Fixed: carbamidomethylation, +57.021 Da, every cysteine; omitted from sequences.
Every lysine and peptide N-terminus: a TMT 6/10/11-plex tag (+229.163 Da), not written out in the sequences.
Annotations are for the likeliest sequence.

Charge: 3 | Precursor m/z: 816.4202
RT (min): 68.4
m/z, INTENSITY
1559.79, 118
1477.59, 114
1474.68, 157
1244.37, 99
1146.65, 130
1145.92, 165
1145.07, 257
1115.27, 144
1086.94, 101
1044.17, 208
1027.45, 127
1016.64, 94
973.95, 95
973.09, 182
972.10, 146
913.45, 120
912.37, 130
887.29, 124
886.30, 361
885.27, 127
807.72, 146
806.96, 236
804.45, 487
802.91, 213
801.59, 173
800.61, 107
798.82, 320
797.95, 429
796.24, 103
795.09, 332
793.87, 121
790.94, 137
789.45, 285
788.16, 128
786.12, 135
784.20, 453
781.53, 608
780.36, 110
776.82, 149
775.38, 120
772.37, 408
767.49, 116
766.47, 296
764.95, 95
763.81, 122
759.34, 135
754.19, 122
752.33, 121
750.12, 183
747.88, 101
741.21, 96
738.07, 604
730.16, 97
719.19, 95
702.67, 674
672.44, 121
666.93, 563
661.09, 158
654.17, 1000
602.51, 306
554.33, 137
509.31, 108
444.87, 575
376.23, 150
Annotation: 702.67 b9++; 781.53 b11++; 738.07 b10++; 444.87 b4++; 666.93 b8++; 772.37 b11-H2O++; 886.30 y7; 602.51 b7++; 789.45 y6; 1044.17 y9; 973.09 y8; 1474.68 b10; 1115.27 y10; 887.29 y7 isotope; 780.36 y14++; 509.31 b5++; 1244.37 y11; 973.95 y8 isotope; 1016.64 b15++
Candidate: GKEDEGEEAASPMLQ[Deamidated]IQR
Chance of being right: 85%
Next best: GKEDEGEEAASPMLQIQ[Deamidated]R (confidence 10%)
PTMs: deamidation on Q15 | Calculated mass: 2446.2415 Da | Explained intensity: 40% | Protein match: Cytoplasmic dynein 1 heavy chain 1 (DYNC1H1, Q14204) | Protein positions: 2400-2417 | Organism: Homo sapiens | Precursor neutral mass: 2446.239 Da | Residues the ladder does not order: G1-D4, G6-E7, M13-Q15, I16-R18

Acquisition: The sample originates from Homo sapiens. Sample details: run type: fraction series; material: hiPSC-derived pancreatic endocrine cells and adult pancreatic islets (mixed in TMT pool); extract: basic pH reversed-phase peptide fraction. The proteins underwent trypsin digestion. Fragmentation by CID; spectra measured on Orbitrap Fusion. The fragment scans are low resolution (about ±0.5 m/z).